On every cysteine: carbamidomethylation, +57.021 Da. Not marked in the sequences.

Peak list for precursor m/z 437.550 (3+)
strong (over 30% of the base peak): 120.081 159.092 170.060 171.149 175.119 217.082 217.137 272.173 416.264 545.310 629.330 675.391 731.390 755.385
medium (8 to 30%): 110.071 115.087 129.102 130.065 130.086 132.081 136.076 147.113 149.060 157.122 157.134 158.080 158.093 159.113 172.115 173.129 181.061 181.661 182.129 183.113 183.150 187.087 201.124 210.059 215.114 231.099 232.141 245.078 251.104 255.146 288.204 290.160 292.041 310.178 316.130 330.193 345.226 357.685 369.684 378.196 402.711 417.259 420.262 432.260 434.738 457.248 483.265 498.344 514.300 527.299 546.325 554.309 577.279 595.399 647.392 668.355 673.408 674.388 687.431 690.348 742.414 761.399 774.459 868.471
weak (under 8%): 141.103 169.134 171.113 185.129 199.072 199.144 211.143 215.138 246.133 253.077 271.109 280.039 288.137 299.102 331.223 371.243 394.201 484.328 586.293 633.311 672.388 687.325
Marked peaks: 175.119 (y1 +R) | 288.204 (y2 +L) | 554.309 (y4 +HE) | 668.355 (y5 +N) | 755.385 (y6 +S) | 378.196 (y6²⁺) | 868.471 (y7 +L) | 434.738 (y7²⁺) | 483.265 (y8²⁺ +P) | 245.078 (b2 +DE) | 158.093 (y1-NH3) | 369.684 (y6-NH3²⁺) | 217.082 (a2) | 110.071 (immonium H)
Shortlist:
#1 DETPLSNHELR	99%
Elemental formula: C54H87N17O21
Matched intensity: 17%
Backbone bonds with an ion: 8 of 10
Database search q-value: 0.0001
Source protein: Isoleucine--tRNA ligase (ileS, P9WFV3)
Residues: 190-200
Precursor neutral mass: 1309.628 Da
Order not fixed by the main ion series: D1-E2, H8-E9
Looks chimeric with: AAWEALGR (2+, m/z 437.23): 232.141 (y2) | 345.226 (y3) | 416.264 (y4) | 545.310 (y5) | 731.390 (y6)

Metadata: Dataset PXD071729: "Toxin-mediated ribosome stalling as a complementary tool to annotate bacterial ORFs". Organism(s): Mycobacterium tuberculosis H37Rv. Proteins were cut into peptides with trypsin. Source instrument: Orbitrap Eclipse.